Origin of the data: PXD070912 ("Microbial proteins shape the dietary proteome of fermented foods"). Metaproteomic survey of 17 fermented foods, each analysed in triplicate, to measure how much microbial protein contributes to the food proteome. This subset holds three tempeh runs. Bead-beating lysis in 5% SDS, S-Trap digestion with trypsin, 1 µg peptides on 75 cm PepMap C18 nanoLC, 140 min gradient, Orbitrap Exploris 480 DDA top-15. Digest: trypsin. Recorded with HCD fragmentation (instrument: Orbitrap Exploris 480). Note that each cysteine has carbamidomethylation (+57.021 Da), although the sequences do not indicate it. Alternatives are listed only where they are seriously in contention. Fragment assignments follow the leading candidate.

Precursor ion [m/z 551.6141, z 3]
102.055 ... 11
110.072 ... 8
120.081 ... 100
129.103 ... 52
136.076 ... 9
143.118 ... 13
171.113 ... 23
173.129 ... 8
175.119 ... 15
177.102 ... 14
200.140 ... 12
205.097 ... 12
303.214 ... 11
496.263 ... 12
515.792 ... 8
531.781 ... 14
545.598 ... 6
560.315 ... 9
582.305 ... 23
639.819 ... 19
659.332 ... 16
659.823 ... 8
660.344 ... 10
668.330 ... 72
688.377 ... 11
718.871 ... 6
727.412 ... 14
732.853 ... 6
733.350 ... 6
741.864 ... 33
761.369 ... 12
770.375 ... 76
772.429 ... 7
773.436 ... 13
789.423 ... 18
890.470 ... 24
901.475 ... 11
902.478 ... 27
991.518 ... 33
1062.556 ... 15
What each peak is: {"y1 +R": 175.119, "y2 +K": 303.214, "y4 +QE": 560.315, "y5 +Q": 688.377, "y6 +T": 789.423, "y7 +T": 890.470, "y8 +T": 991.518, "y8++": 496.263, "y9 +A": 1062.556, "y9++": 531.781, "y10++ +T": 582.305, "y11++ +D": 639.819, "y12++ +G": 668.330, "y13++ +F": 741.864, "y14++ +G": 770.375, "b2 +LG": 171.113, "y12-NH3++": 659.823, "y13-H2O++": 732.853, "y13-NH3++": 733.350, "y14-H2O++": 761.369, "a2": 143.118, "int(GF-CO)": 177.102, "int(GF)": 205.097, "imm(E)": 102.055, "imm(F)": 120.081}
Best match: LGFGDTATTTQQEKR (confident)
PTMs: none; Molecular formula: C69H113N21O26; Theoretical neutral mass: 1651.8166 Da; Error: +2.4 ppm; Explained intensity: 74%; Bonds covered: 13 of 14; Observed mass: 1651.820 Da